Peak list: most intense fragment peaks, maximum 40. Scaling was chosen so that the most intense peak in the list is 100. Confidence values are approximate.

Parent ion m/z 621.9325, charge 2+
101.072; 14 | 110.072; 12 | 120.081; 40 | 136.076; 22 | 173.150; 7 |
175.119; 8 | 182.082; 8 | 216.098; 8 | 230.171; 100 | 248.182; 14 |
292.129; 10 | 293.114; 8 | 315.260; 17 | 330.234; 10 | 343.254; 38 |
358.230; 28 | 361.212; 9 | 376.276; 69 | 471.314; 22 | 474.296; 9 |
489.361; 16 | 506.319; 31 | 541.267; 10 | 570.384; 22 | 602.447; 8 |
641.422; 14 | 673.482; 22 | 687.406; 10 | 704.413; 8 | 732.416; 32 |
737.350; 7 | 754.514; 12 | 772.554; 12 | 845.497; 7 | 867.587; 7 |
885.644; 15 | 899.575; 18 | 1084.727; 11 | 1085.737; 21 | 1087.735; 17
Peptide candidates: {"[TMT6plex]-QLVALLK[TMT6plex]": "almost certain, 99%"}
Modified residues: a TMT 6/10/11-plex tag on the N-terminus and a TMT 6/10/11-plex tag on K7 | Monoisotopic mass: 1241.8477 Da | Mass error: +2.2 ppm | Share of listed intensity explained: 49% | Cleavages seen: 6 of 6 | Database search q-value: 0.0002 | Species: Rattus norvegicus | Residues whose order the peaks leave open: none
Ion assignments:
230.171: intact tag
376.276: y1
358.230: b1
673.482: y4
570.384: b3
471.314: b2
489.361: y2
885.644: y6
101.072: imm(Q)
641.422: b4
772.554: y5
754.514: b5
330.234: a1
602.447: y3
867.587: b6

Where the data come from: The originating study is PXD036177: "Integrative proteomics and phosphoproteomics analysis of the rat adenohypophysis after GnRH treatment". Sampled organism(s): Rattus norvegicus. Conditions of this sample: material: adenohypophysis; multiplexed conditions: negative control and GnRH (gonadorelin) treated. Proteins were proteolysed with trypsin. Data were collected with HCD fragmentation on Q Exactive HF.